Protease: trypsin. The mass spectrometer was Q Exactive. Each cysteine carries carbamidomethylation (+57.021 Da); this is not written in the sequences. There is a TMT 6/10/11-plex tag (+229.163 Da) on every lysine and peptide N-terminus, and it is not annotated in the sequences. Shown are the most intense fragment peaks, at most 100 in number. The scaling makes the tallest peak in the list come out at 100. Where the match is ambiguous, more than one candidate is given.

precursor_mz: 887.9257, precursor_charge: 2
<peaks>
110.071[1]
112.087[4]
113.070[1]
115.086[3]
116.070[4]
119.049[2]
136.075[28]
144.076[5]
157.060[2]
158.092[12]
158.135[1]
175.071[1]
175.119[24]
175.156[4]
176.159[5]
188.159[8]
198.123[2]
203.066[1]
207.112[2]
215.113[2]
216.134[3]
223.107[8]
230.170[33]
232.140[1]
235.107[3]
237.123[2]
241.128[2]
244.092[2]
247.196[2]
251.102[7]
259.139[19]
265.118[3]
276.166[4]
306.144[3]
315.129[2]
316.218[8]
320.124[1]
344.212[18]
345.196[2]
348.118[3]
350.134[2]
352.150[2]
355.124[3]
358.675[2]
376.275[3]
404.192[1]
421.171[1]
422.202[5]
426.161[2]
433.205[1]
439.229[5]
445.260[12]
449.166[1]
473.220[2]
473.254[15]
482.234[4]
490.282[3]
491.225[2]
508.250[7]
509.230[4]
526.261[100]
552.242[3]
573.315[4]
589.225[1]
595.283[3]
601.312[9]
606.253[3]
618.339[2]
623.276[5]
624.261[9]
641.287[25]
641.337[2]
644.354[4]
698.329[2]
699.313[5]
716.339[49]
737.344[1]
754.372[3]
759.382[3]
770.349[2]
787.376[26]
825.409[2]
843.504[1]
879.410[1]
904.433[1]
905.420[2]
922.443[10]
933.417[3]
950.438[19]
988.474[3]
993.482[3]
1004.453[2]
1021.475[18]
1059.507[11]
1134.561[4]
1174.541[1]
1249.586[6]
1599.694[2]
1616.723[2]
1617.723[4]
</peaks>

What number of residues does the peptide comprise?
It has 13 residues.

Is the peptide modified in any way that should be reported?
Yes, specifically deamidation on N9.

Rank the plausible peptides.
NEQDAYAIN[+0.9840]SYTR 99%

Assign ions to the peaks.
175.119 -> y1 | 276.166 -> y2 | 439.229 -> y3 | 526.261 -> y4 | 641.287 -> y5 | 754.372 -> y6 | 825.409 -> y7 | 988.474 -> y8 | 1059.507 -> y9 | 1174.541 -> y10 | 344.212 -> b1 | 473.254 -> b2 | 601.312 -> b3 | 716.339 -> b4 | 787.376 -> b5 | 950.438 -> b6 | 1021.475 -> b7 | 1134.561 -> b8 | 1249.586 -> b9 | 158.092 -> y1-17 | 259.139 -> y2-17 | 422.202 -> y3-17 | 508.250 -> y4-18 | 509.230 -> y4-17 | 623.276 -> y5-18 | 624.261 -> y5-17 | 737.344 -> y6-17 | 698.329 -> b4-18 | 699.313 -> b4-17 | 770.349 -> b5-17 | 933.417 -> b6-17 | 1004.453 -> b7-17 | 316.218 -> a1 | 445.260 -> a2 | 573.315 -> a3 | 759.382 -> a5 | 922.443 -> a6 | 993.482 -> a7 | 879.410 -> parent-17(2+) | 175.071 -> internal N[+0.9840]S-28 | 203.066 -> internal N[+0.9840]S | 207.112 -> internal AY-28 | 223.107 -> internal SY-28 | 235.107 -> internal AY | 237.123 -> internal YT-28 | 244.092 -> internal QD | 251.102 -> internal SY | 265.118 -> internal YT | 306.144 -> internal AYA | 315.129 -> internal QDA | 350.134 -> internal DAY | 352.150 -> internal SYT | 421.171 -> internal DAYA | 112.087 -> Imm-R-17 | 136.075 -> Imm-Y | 230.170 -> whole tag

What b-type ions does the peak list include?
b1, b2, b3, b4, b5, b6, b7, b8 and b9.

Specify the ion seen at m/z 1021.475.
Peak at m/z 1021.475, assigned b7: the first 7 residues (NEQDAYA), charge 1+.

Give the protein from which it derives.
Acetyl-CoA acetyltransferase, mitochondrial (ACAT1, P24752), residues 209 to 221.

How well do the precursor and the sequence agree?
The theoretical value, m/z 887.9259, yields a relative error of -0.2 ppm.